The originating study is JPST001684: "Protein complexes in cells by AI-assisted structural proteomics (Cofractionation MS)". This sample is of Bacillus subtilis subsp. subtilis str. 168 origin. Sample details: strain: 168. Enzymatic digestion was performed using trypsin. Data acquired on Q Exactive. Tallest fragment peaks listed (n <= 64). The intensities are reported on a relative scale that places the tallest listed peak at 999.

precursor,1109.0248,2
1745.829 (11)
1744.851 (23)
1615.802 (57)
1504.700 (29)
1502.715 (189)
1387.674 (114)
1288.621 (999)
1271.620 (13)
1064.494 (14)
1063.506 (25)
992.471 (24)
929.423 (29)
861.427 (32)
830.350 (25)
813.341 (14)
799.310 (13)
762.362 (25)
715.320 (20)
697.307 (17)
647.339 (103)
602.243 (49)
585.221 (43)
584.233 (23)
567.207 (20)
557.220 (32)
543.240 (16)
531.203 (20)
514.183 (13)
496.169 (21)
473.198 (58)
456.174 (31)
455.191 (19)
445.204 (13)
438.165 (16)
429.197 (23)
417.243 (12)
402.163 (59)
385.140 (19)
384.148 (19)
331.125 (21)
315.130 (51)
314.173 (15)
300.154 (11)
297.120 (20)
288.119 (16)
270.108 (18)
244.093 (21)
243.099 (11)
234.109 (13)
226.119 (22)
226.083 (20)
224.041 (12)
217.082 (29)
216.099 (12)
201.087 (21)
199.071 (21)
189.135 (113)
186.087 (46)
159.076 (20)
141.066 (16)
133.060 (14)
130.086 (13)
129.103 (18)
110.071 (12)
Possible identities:
1. ASENAEIDVPQAMVDTELDR[+14.0157] (moderate, 80%)
2. ASENAEIDVPQAMVDTELD[+14.0157]R (very weak, 5%)
The peaks do not settle the modification site.
Species: Bacillus subtilis | Precursor neutral mass: 2216.035 Da
Fragment matches for the first candidate:
- 141.066: b2-H2O
- 159.076: b2
- 186.087: int NA
- 189.135: y1
- 199.071: int SE-H2O
- 201.087: int AE
- 216.099: int EN-CO
- 217.082: int SE
- 226.083: int EN-H2O
- 226.119: int PQ
- 244.093: int EN
- 270.108: b3-H2O
- 288.119: b3
- 297.120: int ENA-H2O
- 314.173: int AEI
- 315.130: int ENA
- 331.125: int SEN
- 384.148: b4-H2O
- 385.140: b4-NH3
- 402.163: b4
- 417.243: y3
- 429.197: int AEID
- 445.204: a5
- 455.191: b5-H2O
- 456.174: b5-NH3
- 473.198: b5
- 584.233: b6-H2O
- 585.221: b6-NH3
- 602.243: b6
- 647.339: y5
- 697.307: b7-H2O
- 715.320: b7
- 762.362: y6
- 830.350: b8
- 861.427: y7
- 929.423: b9
- 992.471: y8
- 1063.506: y9
- 1064.494: y19-H2O++
- 1288.621: y11
- 1387.674: y12
- 1502.715: y13
- 1615.802: y14
- 1744.851: y15